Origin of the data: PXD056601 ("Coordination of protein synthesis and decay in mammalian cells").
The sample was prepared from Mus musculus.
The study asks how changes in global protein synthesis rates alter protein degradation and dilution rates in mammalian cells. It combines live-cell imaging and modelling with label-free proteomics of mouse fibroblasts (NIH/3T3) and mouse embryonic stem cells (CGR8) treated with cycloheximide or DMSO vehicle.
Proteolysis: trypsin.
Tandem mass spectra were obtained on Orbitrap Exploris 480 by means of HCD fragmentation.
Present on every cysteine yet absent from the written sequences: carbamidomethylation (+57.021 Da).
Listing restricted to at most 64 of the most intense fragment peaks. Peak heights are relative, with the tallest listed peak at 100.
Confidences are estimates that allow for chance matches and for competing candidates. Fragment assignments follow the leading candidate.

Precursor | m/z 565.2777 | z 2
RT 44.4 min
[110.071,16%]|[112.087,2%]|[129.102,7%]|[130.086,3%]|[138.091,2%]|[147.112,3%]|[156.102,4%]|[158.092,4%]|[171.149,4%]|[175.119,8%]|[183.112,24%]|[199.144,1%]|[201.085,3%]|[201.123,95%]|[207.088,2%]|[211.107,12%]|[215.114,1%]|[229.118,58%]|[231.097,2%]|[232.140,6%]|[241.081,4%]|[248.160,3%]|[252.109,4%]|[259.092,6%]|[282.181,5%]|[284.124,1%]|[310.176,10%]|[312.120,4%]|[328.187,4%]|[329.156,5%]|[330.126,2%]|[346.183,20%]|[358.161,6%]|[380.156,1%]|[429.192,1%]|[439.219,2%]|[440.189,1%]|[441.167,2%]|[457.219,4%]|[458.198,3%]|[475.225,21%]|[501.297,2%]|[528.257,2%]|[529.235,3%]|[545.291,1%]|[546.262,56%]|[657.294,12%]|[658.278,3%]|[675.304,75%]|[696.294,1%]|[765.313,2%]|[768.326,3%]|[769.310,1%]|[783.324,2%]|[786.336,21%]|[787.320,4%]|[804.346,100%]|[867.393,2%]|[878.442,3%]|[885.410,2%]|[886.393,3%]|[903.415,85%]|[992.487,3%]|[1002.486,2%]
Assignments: 147.112 -> y1, 248.160 -> y2, 878.442 -> y8, 992.487 -> y9, 252.109 -> b2, 696.294 -> b6, 783.324 -> b7, 129.102 -> y1-18, 130.086 -> y1-17, 765.313 -> b7-18, 110.071 -> imm(H)
Assignment: HNSIEDSVTK - 0.90
Mass error: -0.2 ppm
Backbone bonds with an ion: 6 of 9
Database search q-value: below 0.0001
Protein: Cyclin-T1 (Ccnt1, Q9QWV9)
Location: 492-501
Taxon: Mus musculus
Another precursor seems to contribute: EVVEEAENGR, charge 2, m/z 566.27; its peaks: 175.119 -> y1, 229.118 -> b2, 232.140 -> y2, 328.187 -> b3, 346.183 -> y3, 475.225 -> y4, 546.262 -> y5, 675.304 -> y6, 804.346 -> y7, 903.415 -> y8, 1002.486 -> y9